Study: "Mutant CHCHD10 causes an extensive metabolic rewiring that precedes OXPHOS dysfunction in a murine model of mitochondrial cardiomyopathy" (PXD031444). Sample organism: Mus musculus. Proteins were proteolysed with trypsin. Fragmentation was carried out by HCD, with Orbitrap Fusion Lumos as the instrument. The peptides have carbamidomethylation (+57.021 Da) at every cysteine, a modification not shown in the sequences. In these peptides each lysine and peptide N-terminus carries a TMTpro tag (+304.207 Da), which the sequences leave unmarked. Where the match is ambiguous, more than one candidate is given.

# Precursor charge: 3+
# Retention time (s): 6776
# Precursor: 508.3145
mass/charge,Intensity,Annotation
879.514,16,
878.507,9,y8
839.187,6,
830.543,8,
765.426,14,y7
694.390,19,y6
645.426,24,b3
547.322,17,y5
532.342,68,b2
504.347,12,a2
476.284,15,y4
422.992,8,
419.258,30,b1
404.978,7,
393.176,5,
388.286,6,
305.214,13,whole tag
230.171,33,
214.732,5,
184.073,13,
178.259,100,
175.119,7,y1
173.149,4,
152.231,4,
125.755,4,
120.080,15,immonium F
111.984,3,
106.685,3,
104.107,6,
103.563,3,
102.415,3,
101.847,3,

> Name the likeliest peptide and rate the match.
NIILAFASTLR (confidence 99%)